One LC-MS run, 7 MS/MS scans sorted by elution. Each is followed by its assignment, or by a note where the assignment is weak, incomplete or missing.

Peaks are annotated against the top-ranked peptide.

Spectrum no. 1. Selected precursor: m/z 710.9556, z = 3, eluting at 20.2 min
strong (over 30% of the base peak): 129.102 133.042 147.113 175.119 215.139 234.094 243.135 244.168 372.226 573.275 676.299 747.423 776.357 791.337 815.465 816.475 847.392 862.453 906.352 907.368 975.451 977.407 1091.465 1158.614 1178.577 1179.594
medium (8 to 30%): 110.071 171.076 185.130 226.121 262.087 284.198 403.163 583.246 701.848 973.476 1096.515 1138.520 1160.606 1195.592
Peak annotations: 147.113 y1, 372.226 y3, 676.299 y6, 791.337 y7, 906.352 y8, 977.407 y9, 243.135 b2, 403.163 b3, 129.102 y1-H2O, 215.139 a2, 133.042 immonium C(cam)
Top candidate: LEC(cam)YSC(cam)VQNADDGC(cam)SPQK
Conf.: good, 90%
Alternative assignments: nothing close

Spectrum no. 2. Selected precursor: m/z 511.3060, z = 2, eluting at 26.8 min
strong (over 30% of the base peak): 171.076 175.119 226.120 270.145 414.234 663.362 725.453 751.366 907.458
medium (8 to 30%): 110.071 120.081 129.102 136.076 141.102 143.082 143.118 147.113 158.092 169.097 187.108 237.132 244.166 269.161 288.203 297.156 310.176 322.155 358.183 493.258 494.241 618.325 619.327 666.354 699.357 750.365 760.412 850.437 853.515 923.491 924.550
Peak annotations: 147.113 y1, 725.453 y7, 853.515 y9, 924.550 y10, 169.097 b2, 226.120 b3, 297.156 b4, 129.102 y1-H2O, 141.102 a2, 269.161 a4
Top candidate: PAGAPGPLTLK
Conf.: firm, 99%
Alternative assignments: nothing close

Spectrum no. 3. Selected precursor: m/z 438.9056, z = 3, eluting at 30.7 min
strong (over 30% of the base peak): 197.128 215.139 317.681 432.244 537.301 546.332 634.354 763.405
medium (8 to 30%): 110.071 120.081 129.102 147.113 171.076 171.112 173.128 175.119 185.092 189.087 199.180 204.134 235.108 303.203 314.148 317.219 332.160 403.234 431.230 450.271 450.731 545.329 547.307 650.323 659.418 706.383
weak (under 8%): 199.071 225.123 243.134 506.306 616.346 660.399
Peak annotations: 175.119 y1, 225.123 y3++, 450.731 y7++, 189.087 b2, 431.230 y3-H2O, 171.076 b2-H2O, 110.071 immonium H
Top candidate: TSILHNLSHHR
Conf.: fair, 75%
Alternative assignments: another sequence or form - speculative, 25%

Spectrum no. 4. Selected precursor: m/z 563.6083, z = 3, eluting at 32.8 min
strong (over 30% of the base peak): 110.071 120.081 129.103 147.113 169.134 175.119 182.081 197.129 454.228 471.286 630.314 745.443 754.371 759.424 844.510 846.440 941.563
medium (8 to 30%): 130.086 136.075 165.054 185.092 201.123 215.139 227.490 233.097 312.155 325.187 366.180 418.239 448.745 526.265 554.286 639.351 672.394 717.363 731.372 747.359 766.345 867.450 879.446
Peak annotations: 147.113 y1, 418.239 y3, 630.314 y5, 731.372 y6, 197.129 b2, 325.187 b3, 454.228 b4, 129.103 y1-H2O, 130.086 y1-NH3, 766.345 y13-H2O++, 169.134 a2, 120.081 immonium F
Top candidate: (+26)-LGQEFDEITPDDRK
Conf.: good, 90%
Alternative assignments: nothing close

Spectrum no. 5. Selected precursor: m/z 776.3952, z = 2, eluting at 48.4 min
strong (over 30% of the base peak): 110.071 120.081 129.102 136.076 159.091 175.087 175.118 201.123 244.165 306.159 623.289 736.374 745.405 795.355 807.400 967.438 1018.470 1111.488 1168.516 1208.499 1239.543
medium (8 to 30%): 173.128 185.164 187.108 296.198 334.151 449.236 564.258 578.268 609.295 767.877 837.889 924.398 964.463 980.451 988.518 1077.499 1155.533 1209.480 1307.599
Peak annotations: 175.118 y1, 745.405 y5, 988.518 y7, 449.236 b4, 564.258 b5, 807.400 b7, 767.877 prec-NH3++, 120.081 immonium F, 136.076 immonium Y
Top candidate: VVLDDKDYFLFR, carrying a sodium ion in place of a proton (+21.982 Da) at an undetermined site
Conf.: speculative, 35%
Alternative assignments: another sequence or form - fair, 65%

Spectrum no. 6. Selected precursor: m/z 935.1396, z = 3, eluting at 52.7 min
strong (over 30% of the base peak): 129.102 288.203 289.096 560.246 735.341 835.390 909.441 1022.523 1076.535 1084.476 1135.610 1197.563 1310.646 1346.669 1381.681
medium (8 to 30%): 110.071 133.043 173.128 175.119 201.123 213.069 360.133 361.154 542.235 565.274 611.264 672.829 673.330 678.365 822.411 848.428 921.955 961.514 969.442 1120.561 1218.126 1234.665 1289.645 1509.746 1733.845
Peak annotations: 175.119 y1, 288.203 y2, 735.341 y6, 848.428 y7, 961.514 y8, 1076.535 y9, 1289.645 y12, 1346.669 y13, 1733.845 y17, 1218.126 y24++, 565.274 b5, 678.365 b6, 672.829 b13++, 921.955 b19++, 213.069 a2, 110.071 immonium H, 133.043 immonium C(cam), 673.330 b13++ M+1
Top candidate: C(pyrocam)PKPVIAAIHGGC(cam)IGGGVDLITAC(cam)DIR
Conf.: fair, 70%
Alternative assignments: another sequence or form - speculative, 30%

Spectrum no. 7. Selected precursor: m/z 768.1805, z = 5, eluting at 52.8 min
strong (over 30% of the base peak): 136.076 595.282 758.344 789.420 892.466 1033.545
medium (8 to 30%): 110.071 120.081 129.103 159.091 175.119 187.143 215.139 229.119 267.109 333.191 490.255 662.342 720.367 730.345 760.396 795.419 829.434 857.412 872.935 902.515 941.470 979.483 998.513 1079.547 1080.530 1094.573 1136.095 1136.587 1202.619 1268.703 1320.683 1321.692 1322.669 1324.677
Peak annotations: 175.119 y1, 795.419 y6, 892.466 y7, 872.935 y15++, 941.470 y16++, 1079.547 y18++, 1136.095 y19++, 1324.677 y22++, 595.282 b5, 758.344 b6, 857.412 b7, 730.345 a6, 187.143 internal-TL-CO, 215.139 internal-TL, 229.119 internal-LD, 110.071 immonium H, 120.081 immonium F, 136.076 immonium Y, 159.091 immonium W, 1136.587 y19++ M+1
Top candidate: HTLDQYVESDYTLLYLHHGLTSDNKPSFSWLR with an M+1 precursor
Conf.: good, 90%
Alternative assignments: nothing close

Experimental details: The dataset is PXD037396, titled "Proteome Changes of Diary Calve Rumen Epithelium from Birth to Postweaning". organism=Bos taurus. Rumen epithelium ground in liquid nitrogen, lysed in urea buffer, reduced, alkylated, acetone precipitated, trypsin digested and C18 desalted. Label-free nanoLC-MS/MS on a C18 column with a Q Exactive HF, data-dependent top-40 HCD. Sample conditions: strain: Holstein; material: rumen epithelium. The digest was prepared with trypsin. Measured on Q Exactive HF (HCD).